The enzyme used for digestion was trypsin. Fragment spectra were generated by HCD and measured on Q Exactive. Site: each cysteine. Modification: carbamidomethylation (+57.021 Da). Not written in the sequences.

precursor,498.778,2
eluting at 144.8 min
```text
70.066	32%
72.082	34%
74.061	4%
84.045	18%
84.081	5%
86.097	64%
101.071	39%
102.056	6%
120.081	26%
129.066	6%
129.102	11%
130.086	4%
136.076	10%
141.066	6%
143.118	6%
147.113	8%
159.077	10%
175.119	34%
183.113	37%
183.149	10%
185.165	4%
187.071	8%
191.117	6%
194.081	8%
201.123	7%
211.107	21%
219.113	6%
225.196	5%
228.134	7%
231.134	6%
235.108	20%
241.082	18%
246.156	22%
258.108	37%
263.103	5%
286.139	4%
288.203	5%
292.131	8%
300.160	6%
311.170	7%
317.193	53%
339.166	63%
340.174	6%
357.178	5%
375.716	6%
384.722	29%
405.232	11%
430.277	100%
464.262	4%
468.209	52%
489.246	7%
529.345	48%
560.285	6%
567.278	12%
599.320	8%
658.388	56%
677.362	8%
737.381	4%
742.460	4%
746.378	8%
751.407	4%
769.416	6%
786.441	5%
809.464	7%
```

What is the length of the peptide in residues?
Peptide length = 9 residues.

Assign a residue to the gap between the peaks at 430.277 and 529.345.
The distance between the peaks is 99.068, which fits the residue mass of valine (V), 99.068.

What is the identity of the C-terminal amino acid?
R, that is, arginine.

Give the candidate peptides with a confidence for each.
[-17.0265]-QVQEVLAAR (0.99)

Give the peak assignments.
immonium V at 72.082, a1 at 84.045, immonium L/I at 86.097, immonium Q at 101.071, immonium E at 102.056, y1 at 175.119, a2 at 183.113, b2-NH3 at 194.081, b2 at 211.107, internal VQ at 228.134, y2 at 246.156, internal QE at 258.108, a3 at 311.170, y3 at 317.193, b3 at 339.166, internal VQE at 357.178, y7-H2O++ at 384.722, y4 at 430.277, b4 at 468.209, y5 at 529.345, b5 at 567.278, y6 at 658.388, y7-NH3 at 769.416, y7 at 786.441

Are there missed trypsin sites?
No site was missed.

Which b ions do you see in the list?
b2, b3, b4 and b5.

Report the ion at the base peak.
Ion: y4. m/z: 430.277. Corresponds to the last 4 residues (LAAR), charge 1+.